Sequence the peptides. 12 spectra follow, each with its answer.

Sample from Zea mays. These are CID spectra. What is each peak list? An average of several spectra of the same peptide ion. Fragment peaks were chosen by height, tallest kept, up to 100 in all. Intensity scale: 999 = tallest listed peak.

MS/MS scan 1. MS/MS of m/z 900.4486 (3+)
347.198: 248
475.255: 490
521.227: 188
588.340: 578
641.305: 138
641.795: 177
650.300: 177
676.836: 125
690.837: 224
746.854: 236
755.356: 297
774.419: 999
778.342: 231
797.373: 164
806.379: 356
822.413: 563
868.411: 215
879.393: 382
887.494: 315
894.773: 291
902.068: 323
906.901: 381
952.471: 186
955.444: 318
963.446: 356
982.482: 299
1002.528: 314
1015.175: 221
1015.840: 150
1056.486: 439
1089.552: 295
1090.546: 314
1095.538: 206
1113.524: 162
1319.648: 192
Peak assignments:
  347.198 y3
  475.255 y4
  588.340 y5
  774.419 y6
  887.494 y7
  1002.528 y8
  1089.552 y9
  1319.648 y11
  822.413 y14(2+)
  521.227 b4
  797.373 b6
  868.411 b7
  955.444 b8
  1056.486 b9
  641.305 b11(2+)
  690.837 b12(2+)
  755.356 b13(2+)
  906.901 b16(2+)
  963.446 b17(2+)
  746.854 b13-NH3(2+)
  894.773 prec-NH3(3+)
  1090.546 y9 iso1
Candidate sequences:
- YKDNIYASTPQVETSDIWIQTAR (confidence 0.99)
Elemental formula: C120H183N31O40

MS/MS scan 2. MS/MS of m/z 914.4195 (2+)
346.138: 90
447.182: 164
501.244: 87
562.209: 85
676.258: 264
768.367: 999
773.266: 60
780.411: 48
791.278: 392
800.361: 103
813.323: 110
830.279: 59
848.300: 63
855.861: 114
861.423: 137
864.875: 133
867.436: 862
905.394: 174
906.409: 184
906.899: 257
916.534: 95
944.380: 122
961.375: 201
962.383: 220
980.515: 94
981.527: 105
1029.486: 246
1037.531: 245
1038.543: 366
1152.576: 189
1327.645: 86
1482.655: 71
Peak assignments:
  768.367 y6
  867.436 y7
  980.515 y8
  1037.531 y9
  1152.576 y10
  1482.655 y13
  864.875 y15(2+)
  346.138 b3
  447.182 b4
  562.209 b5
  676.258 b6
  791.278 b7
  848.300 b8
  961.375 b9
  501.244 y4-NH3
  855.861 y15-H2O(2+)
  773.266 b7-H2O
  830.279 b8-H2O
  905.394 prec-H2O(2+)
  962.383 b9 iso1
  981.527 y8 iso1
Candidate sequences:
- VMDTDNDGIVSYEELK (confidence 0.99)
Elemental formula: C77H122N18O31S

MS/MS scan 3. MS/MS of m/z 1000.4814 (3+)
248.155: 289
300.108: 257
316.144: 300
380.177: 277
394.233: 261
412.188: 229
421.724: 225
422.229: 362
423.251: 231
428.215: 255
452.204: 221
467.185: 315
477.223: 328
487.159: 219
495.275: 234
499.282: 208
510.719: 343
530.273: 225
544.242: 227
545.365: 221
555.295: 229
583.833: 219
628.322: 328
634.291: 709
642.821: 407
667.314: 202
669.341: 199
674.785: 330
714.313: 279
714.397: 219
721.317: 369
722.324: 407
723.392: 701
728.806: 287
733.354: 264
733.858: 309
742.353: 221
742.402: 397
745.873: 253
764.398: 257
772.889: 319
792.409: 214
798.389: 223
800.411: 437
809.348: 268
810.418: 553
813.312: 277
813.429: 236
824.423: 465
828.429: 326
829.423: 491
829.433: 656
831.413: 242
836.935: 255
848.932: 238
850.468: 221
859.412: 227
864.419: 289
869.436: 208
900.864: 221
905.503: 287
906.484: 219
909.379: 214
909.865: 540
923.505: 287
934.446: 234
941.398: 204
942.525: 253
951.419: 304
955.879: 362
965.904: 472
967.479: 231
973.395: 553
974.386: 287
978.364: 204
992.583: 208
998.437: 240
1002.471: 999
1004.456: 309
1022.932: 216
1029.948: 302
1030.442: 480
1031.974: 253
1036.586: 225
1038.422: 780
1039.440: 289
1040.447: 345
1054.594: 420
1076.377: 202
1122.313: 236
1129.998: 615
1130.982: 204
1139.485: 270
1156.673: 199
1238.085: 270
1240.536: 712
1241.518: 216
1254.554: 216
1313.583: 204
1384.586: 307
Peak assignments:
  634.291 y5
  721.317 y6
  951.419 y8
  1038.422 y9
  1139.485 y10
  1240.536 y11
  1384.586 y13
  909.379 y18(2+)
  973.395 y19(2+)
  1029.948 y20(2+)
  1129.998 y22(2+)
  628.322 b6
  828.429 b8
  1054.594 b10
  510.719 y9-H2O(2+)
  900.864 y18-NH3(2+)
  941.398 y19-CH4SO(2+)
  394.233 b4-H2O
  723.392 b7-H2O
  810.418 b8-H2O
  923.505 b9-H2O
  1036.586 b10-H2O
  428.215 int(IQAD)
  1030.442 y20(2+) iso1
  1039.440 y9 iso1
  1040.447 y9 iso2
Candidate sequences:
- VIQADTLSLIQGGM[Oxidation]TAGSTTSETSC[Carbamidomethyl]EAVR (confidence 0.90)
Elemental formula: C121H207N35O49S2

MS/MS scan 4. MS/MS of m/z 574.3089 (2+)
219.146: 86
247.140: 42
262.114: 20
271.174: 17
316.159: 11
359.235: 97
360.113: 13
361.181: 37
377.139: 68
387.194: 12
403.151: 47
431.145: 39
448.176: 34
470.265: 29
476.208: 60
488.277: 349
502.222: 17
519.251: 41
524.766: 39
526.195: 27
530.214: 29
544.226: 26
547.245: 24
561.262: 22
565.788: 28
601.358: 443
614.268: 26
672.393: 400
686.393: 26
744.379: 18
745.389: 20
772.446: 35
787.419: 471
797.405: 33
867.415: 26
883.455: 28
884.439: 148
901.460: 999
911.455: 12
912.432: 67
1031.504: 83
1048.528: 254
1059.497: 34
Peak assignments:
  359.235 y3
  488.277 y4
  601.358 y5
  672.393 y6
  787.419 y7
  901.460 y8
  1048.528 y9
  524.766 y9(2+)
  247.140 b2
  361.181 b3
  476.208 b4
  547.245 b5
  271.174 y2-NH3
  470.265 y4-H2O
  883.455 y8-H2O
  884.439 y8-NH3
  1031.504 y9-NH3
  530.214 b5-NH3
  219.146 a2
  519.251 a5
  565.788 prec-NH3(2+)
  262.114 int(FN)
  377.139 int(FND)
  448.176 int(FNDA)
Candidate sequences:
- VFNDAIEALR (confidence 0.99)
Elemental formula: C51H82N14O16

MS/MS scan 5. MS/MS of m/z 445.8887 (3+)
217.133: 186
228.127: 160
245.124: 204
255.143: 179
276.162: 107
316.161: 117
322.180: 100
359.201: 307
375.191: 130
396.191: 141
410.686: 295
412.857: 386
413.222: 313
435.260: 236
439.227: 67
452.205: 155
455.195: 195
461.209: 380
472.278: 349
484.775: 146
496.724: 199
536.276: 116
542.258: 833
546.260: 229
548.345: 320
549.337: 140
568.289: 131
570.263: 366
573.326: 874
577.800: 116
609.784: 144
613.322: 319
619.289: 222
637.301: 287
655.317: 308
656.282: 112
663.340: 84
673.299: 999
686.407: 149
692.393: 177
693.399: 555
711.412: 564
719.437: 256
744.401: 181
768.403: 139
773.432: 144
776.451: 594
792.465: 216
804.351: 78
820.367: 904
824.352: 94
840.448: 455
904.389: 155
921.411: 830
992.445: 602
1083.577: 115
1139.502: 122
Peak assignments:
  276.162 y2
  413.222 y3
  542.258 y4
  673.299 y5
  820.367 y6
  410.686 y6(2+)
  921.411 y7
  461.209 y7(2+)
  992.445 y8
  496.724 y8(2+)
  1139.502 y9
  570.263 y9(2+)
  412.857 y10(3+)
  663.340 b6
  396.191 y3-NH3
  904.389 y7-NH3
  452.205 y7-H2O(2+)
  609.784 y10-H2O(2+)
  217.133 int(PF-CO)
  245.124 int(PF)
  316.161 int(PFA)
Candidate sequences:
- VPFATFMEHTR (confidence 0.99)
Elemental formula: C61H90N16O16S

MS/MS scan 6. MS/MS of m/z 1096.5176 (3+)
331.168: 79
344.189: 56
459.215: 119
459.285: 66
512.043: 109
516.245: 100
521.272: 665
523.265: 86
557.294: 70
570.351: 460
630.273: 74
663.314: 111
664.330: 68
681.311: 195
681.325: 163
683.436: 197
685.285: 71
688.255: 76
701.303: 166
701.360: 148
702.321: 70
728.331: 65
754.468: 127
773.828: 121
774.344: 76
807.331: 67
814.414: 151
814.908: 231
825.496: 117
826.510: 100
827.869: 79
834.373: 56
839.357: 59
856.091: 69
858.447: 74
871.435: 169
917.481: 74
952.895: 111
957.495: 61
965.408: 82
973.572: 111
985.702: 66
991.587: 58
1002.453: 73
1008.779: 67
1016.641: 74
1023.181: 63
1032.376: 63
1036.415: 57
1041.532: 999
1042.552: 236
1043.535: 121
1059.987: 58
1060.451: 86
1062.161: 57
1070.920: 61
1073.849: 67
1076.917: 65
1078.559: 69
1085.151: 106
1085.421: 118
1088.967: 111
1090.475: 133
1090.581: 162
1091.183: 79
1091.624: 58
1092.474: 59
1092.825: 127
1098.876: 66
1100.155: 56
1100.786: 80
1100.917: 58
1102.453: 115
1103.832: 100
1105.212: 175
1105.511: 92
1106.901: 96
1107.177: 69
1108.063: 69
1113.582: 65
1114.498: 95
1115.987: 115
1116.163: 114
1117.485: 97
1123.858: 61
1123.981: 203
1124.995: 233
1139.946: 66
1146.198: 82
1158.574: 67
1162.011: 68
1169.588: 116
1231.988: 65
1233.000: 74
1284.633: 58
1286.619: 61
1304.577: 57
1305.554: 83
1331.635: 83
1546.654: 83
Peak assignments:
  663.314 y6
  1041.532 y10
  521.272 y10(2+)
  1169.588 y12
  1284.633 y13
  814.414 y16(2+)
  871.435 y17(2+)
  1090.581 y21(2+)
  807.331 b7
  1546.654 b14
  688.255 b6-H2O
  1090.475 prec-H2O(3+)
  344.189 int(PFV)
  459.215 int(PFVD)
  516.245 int(PFVDG)
  814.908 y16(2+) iso1
  1042.552 y10 iso1
Candidate sequences:
- VM[Oxidation]C[Carbamidomethyl]PTTTGEDDPLINPFVDGAPPLASLAC[Carbamidomethyl]GR (confidence 0.90)
Elemental formula: C140H223N37O48S3

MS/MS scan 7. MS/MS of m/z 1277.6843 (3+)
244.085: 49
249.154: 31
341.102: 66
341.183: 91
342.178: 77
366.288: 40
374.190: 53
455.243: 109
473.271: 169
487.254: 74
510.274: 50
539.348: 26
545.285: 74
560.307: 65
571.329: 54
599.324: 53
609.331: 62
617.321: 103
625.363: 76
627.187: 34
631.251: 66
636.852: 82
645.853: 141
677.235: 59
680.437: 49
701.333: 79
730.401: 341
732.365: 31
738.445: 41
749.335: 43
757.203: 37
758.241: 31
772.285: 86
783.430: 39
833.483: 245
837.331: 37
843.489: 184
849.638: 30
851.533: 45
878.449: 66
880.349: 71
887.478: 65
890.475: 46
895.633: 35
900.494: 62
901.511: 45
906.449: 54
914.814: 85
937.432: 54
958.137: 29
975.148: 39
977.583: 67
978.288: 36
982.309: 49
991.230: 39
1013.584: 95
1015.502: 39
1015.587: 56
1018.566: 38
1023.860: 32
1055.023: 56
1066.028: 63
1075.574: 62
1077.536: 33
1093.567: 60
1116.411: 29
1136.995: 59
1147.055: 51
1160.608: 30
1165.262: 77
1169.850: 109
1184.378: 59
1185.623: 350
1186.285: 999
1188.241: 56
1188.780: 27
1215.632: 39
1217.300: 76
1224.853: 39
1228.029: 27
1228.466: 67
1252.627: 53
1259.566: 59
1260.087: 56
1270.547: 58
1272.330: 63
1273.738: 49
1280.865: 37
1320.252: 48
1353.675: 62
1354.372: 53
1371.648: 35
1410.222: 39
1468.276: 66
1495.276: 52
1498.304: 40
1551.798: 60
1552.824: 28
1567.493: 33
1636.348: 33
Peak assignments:
  510.274 y4
  833.483 y7
  645.853 y11(2+)
  1093.567 y18(2+)
  1636.348 y27(2+)
  1185.623 y30(3+)
  473.271 b4
  560.307 b5
  617.321 b6
  730.401 b7
  843.489 b8
  900.494 b9
  1013.584 b10
  1273.738 b12
  636.852 y11-H2O(2+)
  599.324 b6-H2O
  249.154 a2
  901.511 b9 iso1
Candidate sequences:
- YLPVSGIIGLIFWWEMFFILDNETIPLLPTHR (confidence 0.90)
Elemental formula: C188H276N40O44S

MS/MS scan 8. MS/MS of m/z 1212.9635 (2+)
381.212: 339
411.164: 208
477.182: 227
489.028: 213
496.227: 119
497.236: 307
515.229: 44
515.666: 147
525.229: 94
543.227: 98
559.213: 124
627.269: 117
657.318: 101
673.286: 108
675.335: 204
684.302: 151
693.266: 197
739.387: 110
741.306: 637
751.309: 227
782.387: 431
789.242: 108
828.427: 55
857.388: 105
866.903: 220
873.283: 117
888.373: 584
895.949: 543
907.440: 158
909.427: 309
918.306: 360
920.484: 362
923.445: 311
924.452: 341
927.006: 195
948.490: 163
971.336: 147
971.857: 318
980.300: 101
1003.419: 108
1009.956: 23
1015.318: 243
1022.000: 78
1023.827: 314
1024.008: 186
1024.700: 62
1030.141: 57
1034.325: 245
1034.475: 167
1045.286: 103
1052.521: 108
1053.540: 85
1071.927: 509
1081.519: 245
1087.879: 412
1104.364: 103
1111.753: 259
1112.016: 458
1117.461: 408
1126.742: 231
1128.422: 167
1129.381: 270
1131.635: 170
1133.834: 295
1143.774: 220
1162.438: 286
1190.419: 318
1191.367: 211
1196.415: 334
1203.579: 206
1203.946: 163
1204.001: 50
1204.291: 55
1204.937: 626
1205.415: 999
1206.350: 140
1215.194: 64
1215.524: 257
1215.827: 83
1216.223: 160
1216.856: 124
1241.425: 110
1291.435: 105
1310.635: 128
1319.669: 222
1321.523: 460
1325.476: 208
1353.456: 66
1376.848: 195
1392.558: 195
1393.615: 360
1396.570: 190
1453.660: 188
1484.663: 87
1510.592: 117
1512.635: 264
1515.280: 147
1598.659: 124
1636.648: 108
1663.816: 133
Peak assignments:
  381.212 y3
  496.227 y4
  627.269 y5
  684.302 y6
  741.306 y7
  888.373 y8
  1003.419 y9
  1117.461 y10
  1321.523 y12
  1392.558 y13
  1636.648 y15
  559.213 b4
  789.242 b6
  918.306 b7
  1104.364 b9
  1015.318 b8-H2O
  1291.435 b11-NH3
  1203.946 prec-H2O(2+)
Candidate sequences:
- WQDEDDEDAGFNDFGGMDFSK (confidence 0.99)
Elemental formula: C104H137N25O41S

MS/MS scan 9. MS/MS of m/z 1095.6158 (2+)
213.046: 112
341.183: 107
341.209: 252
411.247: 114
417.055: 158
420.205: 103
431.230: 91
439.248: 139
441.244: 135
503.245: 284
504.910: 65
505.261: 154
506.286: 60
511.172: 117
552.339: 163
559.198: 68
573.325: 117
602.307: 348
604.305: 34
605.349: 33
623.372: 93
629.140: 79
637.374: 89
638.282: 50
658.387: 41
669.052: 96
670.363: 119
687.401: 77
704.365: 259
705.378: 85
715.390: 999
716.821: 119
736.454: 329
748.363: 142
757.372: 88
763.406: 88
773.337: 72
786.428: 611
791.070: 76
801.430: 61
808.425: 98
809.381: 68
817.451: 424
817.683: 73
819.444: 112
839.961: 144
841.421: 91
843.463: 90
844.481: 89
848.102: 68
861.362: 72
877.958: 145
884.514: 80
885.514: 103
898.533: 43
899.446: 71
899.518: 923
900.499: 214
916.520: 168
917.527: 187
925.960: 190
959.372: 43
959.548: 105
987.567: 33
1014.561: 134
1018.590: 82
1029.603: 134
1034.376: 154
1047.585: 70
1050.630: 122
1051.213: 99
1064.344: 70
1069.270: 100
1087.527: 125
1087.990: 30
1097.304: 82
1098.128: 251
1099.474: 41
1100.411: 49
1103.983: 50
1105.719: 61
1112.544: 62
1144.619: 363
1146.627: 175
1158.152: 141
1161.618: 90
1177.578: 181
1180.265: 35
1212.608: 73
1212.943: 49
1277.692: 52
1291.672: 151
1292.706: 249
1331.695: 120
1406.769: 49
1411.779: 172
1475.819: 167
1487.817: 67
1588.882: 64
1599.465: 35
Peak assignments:
  573.325 y5
  704.365 y6
  817.451 y7
  916.520 y8
  1029.603 y9
  1144.619 y10
  1291.672 y11
  1475.819 y13
  1588.882 y14
  844.481 y15(2+)
  503.245 b4
  602.307 b5
  715.390 b6
  786.428 b7
  899.518 b8
  1161.618 b10
  506.286 y9-H2O(2+)
  900.499 y16-NH3(2+)
  687.401 a6
  439.248 int(PLEV)
  552.339 int(PLEVL)
  623.372 int(PLEVLA)
  705.378 y6 iso1
  917.527 y8 iso1
Candidate sequences:
- YPLEVLAIFDIVLMDLVAR (confidence 0.98)
Elemental formula: C104H168N22O27S

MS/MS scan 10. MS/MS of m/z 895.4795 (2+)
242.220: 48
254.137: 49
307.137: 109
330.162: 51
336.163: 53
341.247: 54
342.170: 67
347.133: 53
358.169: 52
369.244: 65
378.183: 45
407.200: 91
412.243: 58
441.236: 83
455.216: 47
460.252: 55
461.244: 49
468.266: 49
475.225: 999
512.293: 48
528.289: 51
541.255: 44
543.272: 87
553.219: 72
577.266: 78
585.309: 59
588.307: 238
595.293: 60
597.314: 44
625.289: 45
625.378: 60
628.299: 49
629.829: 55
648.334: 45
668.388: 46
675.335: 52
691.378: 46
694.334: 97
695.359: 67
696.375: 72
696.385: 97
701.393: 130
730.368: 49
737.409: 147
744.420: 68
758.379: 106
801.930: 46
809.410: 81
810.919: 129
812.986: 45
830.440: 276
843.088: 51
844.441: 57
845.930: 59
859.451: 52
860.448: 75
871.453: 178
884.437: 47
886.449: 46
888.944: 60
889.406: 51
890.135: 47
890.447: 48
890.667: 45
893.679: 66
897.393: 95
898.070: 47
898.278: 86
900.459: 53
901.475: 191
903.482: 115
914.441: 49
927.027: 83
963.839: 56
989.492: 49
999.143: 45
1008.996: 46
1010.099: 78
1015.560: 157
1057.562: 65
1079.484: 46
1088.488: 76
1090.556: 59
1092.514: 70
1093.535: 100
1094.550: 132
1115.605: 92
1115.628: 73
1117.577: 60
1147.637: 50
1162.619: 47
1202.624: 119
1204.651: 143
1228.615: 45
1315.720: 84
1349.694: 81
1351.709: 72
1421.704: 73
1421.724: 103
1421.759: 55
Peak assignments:
  307.137 y2
  378.183 y3
  475.225 y4
  701.393 y6
  830.440 y7
  901.475 y8
  1115.605 y10
  1349.694 y12
  845.930 y16(2+)
  441.236 b5
  588.307 b6
  675.335 b7
  1202.624 b12
  1315.720 b13
  884.437 y8-NH3
  801.930 y15-NH3(2+)
  758.379 b8-H2O
  871.453 b9-H2O
  886.449 prec-H2O(2+)
  342.170 int(AQAA)
Candidate sequences:
- VAQAAFSTLAEIIPAC[Carbamidomethyl]K (confidence 0.99)
Elemental formula: C80H132N20O24S

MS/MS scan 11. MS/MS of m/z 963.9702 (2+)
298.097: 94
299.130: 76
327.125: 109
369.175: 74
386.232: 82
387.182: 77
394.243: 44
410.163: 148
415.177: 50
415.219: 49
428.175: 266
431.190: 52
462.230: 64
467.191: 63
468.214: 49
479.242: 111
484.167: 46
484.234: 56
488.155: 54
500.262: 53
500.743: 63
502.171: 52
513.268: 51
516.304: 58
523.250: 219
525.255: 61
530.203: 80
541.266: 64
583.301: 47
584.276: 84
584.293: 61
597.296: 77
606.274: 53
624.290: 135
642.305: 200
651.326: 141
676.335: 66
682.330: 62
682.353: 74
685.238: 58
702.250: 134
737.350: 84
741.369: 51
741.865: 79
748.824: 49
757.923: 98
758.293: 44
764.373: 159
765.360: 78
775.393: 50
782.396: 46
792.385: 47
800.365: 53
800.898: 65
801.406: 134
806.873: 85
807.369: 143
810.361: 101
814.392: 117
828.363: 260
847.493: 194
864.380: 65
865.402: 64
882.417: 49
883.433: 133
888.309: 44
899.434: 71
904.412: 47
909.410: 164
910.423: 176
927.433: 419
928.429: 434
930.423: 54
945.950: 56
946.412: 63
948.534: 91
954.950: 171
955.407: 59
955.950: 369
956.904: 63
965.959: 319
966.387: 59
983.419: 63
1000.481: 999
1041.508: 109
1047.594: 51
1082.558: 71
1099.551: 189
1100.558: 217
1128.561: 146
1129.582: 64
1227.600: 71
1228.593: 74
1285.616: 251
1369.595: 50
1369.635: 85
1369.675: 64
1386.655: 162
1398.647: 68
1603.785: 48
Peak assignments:
  516.304 y4
  1000.481 y8
  500.743 y8(2+)
  1099.551 y9
  1228.593 y10
  1285.616 y11
  1386.655 y12
  800.898 y14(2+)
  882.417 y15(2+)
  327.125 b2
  428.175 b3
  541.266 b4
  642.305 b5
  828.363 b7
  927.433 b8
  606.274 y10-NH3(2+)
  1369.635 y12-NH3
  741.369 y13-H2O(2+)
  741.865 y13-NH3(2+)
  792.385 y14-NH3(2+)
  410.163 b3-H2O
  523.250 b4-H2O
  624.290 b5-H2O
  810.361 b7-H2O
  909.410 b8-H2O
  299.130 a2
  513.268 a4
  800.365 a7
  899.434 a8
  954.950 prec-H2O(2+)
  387.182 int(TGEV)
  479.242 int(YTLT)
  910.423 b8-H2O iso1
  928.429 b8 iso1
  1100.558 y9 iso1
Candidate sequences:
- YYTLTGEVPEEEVIER (confidence 0.99)
Elemental formula: C86H131N19O31

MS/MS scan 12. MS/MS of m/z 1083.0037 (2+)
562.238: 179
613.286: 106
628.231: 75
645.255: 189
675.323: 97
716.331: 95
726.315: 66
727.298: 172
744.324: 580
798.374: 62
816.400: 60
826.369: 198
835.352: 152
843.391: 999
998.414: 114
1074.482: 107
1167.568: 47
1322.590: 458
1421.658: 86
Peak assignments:
  562.238 y6
  675.323 y7
  835.352 y8
  998.414 y9
  1322.590 y12
  1421.658 y13
  645.255 b7
  744.324 b8
  843.391 b9
  1167.568 b12
  628.231 b7-NH3
  726.315 b8-H2O
  727.298 b8-NH3
  826.369 b9-NH3
  716.331 a8
  1074.482 prec-NH3(2+)
Candidate sequences:
- VMDAGGNVVPNLYC[Carbamidomethyl]IGDAN[Deamidated]GK (confidence 0.90)
Elemental formula: C91H145N25O32S2